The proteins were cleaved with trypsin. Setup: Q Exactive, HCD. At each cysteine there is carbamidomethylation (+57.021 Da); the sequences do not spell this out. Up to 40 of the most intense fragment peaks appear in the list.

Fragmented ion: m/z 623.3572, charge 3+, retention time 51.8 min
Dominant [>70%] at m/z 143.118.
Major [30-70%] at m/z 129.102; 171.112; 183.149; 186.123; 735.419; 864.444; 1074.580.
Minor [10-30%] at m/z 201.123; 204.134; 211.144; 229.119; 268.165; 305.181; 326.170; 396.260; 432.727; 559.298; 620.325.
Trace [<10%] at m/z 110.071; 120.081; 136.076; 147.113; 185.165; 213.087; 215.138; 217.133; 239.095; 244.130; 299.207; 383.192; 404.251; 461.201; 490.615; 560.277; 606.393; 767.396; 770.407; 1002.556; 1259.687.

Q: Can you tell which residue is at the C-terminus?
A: Residue: lysine (K).

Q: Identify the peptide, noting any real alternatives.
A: AVIDPLGKPLPFSEVTGK [99%]

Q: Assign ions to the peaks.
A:
* 143.118 = a2
* 171.112 = b2
* 1074.580 = y10
* 864.444 = y8
* 129.102 = y1-18
* 183.149 = internal PL-28
* 186.123 = y2-18
* 735.419 = y14^2
* 211.144 = internal PL
* 396.260 = internal PLGK
* 305.181 = y3
* 201.123 = internal VT
* 326.170 = internal IDP
* 229.119 = internal ID
* 620.325 = y6
* 268.165 = internal PLG
* 204.134 = y2
* 432.727 = y8^2
* 1259.687 = y12
* 606.393 = internal PLGKPL
* 383.192 = internal DPLG
* 120.081 = Imm-F
* 147.113 = y1
* 767.396 = y7
* 404.251 = y4
* 213.087 = internal DP
* 299.207 = internal LGK
* 461.201 = internal PFSE

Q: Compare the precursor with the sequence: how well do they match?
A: Error in ppm: +2.3 (calculated m/z 623.3558).